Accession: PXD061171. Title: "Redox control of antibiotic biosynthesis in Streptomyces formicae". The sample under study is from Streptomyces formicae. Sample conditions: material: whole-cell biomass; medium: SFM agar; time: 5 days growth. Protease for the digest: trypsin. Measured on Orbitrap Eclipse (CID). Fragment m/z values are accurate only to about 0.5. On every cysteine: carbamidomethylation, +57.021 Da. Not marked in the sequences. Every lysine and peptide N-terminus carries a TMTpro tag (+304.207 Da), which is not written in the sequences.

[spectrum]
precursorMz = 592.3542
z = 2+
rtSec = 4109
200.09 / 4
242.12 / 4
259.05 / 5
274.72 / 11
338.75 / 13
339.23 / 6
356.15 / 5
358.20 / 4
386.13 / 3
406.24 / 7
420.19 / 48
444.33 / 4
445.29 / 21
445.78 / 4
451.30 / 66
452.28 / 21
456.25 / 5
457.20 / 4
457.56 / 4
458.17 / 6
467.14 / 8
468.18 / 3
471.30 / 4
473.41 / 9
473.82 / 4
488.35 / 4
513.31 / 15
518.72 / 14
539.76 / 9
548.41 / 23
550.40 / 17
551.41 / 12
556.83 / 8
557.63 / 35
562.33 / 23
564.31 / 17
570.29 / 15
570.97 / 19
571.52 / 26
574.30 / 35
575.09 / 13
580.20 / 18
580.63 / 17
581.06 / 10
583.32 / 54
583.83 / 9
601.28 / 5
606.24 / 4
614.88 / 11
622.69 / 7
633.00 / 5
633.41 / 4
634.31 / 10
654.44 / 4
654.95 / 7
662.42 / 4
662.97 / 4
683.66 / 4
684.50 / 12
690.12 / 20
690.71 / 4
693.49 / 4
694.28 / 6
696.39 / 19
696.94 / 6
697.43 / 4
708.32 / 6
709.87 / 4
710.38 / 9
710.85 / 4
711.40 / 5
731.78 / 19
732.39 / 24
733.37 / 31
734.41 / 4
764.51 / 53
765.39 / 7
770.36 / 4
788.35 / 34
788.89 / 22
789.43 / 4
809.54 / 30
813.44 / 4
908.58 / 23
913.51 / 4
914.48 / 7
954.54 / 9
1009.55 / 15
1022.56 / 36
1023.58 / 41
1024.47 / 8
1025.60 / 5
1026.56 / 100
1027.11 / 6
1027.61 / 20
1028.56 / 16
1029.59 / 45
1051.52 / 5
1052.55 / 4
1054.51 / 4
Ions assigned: 358.20 y3-NH3+, 420.19 b1+, 471.30 y4-NH3+, 488.35 y4+, 696.39 b3+, 764.51 y6+, 765.39 y6+ M+1, 809.54 b4+, 908.58 b5+, 1009.55 b6+
Peptide: DYLLVTR
Est. probability: 90%
Mods: only the fixed ones | Mass error: +0.5 ppm | Share of listed intensity explained: 15% | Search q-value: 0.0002 | Precursor neutral mass: 1182.694 Da | Order taken from the database: Y2-L3